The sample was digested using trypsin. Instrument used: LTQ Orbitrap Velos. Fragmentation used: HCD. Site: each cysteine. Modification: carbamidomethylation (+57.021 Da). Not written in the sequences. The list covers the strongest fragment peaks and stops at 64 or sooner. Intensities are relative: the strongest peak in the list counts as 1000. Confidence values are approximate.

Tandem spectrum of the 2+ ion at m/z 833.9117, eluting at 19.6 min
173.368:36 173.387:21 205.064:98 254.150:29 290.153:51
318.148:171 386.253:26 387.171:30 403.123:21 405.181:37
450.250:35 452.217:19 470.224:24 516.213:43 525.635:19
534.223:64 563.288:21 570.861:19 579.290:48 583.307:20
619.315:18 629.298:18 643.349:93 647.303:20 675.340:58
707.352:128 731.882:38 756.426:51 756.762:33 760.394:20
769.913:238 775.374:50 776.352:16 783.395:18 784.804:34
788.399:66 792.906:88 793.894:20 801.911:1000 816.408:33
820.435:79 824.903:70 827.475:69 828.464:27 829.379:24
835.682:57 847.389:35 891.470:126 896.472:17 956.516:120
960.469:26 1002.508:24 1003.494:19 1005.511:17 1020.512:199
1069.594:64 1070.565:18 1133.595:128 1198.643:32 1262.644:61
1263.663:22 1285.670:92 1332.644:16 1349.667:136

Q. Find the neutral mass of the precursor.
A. The m/z less the proton mass (1.00728), all multiplied by 2, is 1665.809 Da.

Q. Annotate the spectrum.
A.
- y3 +M(+15.99)RK, 450.25
- y4 +E, 579.29
- y5 +Q, 707.35
- y6 +I, 820.44
- y7 +A, 891.47
- y8 +E, 1020.51
- y9 +I, 1133.60
- y10 +E, 1262.64
- y11 +S, 1349.67
- y11++, 675.34
- y12++ +L, 731.88
- y13++ +G, 760.39
- b2 +M(+15.99)G, 205.06
- b3 +L, 318.15
- b4 +S, 405.18
- b5 +E, 534.22
- b6 +I, 647.30
- b7 +E, 776.35
- b8 +A, 847.39
- b9 +I, 960.47
- y3-CH4SO, 386.25
- y5-CH4SO, 643.35
- y7-CH4SO, 827.48
- y8-CH4SO, 956.52
- y8-H2O, 1002.51
- y8-NH3, 1003.49
- y9-CH4SO, 1069.59
- y10-CH4SO, 1198.64
- y11-CH4SO, 1285.67
- y11-NH3, 1332.64
- b3-CH4SO, 254.15
- b4-H2O, 387.17
- b5-CH4SO, 470.22
- b5-H2O, 516.21
- b6-CH4SO, 583.31
- b6-H2O, 629.30
- b8-H2O, 829.38
- b9-CH4SO, 896.47
- a3, 290.15
- a6, 619.32
- precursor-CH4SO++, 801.91
- precursor-H2O++, 824.90

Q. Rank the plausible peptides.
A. M(+15.99)GLSEIEAIQEM(+15.99)RK
P(correct): 99%
Other possibilities: none found

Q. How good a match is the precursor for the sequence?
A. The calculated value is m/z 833.9106, and the resulting error is +1.4 ppm.